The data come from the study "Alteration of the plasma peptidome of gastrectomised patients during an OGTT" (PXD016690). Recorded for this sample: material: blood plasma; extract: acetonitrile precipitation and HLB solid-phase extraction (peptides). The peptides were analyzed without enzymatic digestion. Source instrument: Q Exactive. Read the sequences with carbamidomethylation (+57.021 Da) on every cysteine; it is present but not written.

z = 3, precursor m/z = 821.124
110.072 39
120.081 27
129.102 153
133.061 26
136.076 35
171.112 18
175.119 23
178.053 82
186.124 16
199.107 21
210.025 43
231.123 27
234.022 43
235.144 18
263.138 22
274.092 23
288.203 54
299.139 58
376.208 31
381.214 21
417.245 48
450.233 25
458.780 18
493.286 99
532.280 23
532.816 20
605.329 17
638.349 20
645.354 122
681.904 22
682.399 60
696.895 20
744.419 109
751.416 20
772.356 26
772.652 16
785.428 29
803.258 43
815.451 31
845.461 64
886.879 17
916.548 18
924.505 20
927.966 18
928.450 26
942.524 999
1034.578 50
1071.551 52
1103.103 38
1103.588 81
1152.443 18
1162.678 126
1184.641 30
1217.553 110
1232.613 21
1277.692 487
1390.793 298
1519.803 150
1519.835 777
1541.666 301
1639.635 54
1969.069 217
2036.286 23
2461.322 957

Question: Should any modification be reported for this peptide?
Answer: No, none to report.

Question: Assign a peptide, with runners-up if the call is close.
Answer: AGKHVPRAVFVDLEPTVIDEIR (near certain, 99%)

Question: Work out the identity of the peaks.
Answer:
- y1, 175.119
- y2, 288.203
- y3, 417.245
- y4, 532.280
- y5, 645.354
- y6, 744.419
- y7, 845.461
- y8, 942.524
- y9, 1071.551
- y10, 1184.641
- y17, 1969.069
- y18^2+, 1034.578
- y19^2+, 1103.103
- b5, 493.286
- b9, 916.548
- b9^2+, 458.780
- b11, 1162.678
- b12, 1277.692
- b13, 1390.793
- b14, 1519.835
- y8-H2O, 924.505
- b3-H2O^2+, 120.081
- b4-H2O, 376.208
- b14-H2O^2+, 751.416
- precursor-NH3^3+, 815.451
- int. AV, 171.112
- int. GK, 186.124
- int. PT, 199.107
- imm H, 110.072

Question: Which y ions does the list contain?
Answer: y1, y2, y3, y4, y5, y6, y7, y8, y9, y10, y17, y18 and y19.

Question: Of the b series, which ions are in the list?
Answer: b5, b9, b11, b12, b13 and b14.